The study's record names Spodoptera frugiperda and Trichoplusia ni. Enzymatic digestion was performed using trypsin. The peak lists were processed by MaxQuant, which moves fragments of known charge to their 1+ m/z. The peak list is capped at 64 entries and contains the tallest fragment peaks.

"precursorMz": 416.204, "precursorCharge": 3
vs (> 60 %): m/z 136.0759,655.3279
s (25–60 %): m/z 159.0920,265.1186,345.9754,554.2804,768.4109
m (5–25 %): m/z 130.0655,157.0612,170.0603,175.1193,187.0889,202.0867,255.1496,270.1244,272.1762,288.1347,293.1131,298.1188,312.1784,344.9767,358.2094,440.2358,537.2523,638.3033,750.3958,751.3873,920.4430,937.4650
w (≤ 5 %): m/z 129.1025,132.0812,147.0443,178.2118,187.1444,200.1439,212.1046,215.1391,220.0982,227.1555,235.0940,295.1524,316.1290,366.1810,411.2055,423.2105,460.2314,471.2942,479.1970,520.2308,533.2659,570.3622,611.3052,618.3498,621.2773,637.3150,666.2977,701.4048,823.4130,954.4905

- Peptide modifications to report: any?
  No, none to report.

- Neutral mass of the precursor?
  1245.590 Da [(m/z − 1.00728) × 3].

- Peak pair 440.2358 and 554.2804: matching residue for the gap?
  The gap is 114.0446, which matches asparagine (N), residue mass 114.0429.

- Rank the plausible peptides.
  YEWLTNQHR
Match confidence: confident, 99%

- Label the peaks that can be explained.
  136.08: immonium Y
655.33: y_5
768.41: y_6
265.12: a_2
159.09: immonium W
554.28: y_4
937.47: y_7-NH3
175.12: y_1
638.30: y_5-NH3
312.18: y_2
440.24: y_3
288.13: internal-EW-CO
293.11: b_2
751.39: y_6-NH3
298.12: internal-EW-H2O
537.25: y_4-NH3
750.40: y_6-H2O
316.13: internal-EW
295.15: y_2-NH3
637.32: y_5-H2O
423.21: y_3-NH3
954.49: y_7
215.14: internal-LT
533.27: y_8-H2O++
187.14: internal-LT-CO
479.20: b_3

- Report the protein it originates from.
  Splicing factor 3B subunit 5 (LOC118277308, A0A2H1V217, Spodoptera frugiperda), residues 29 to 37.

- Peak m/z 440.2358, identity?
  You are looking at y_3 at m/z 440.2358, which corresponds to the last 3 residues (QHR), charge 1+.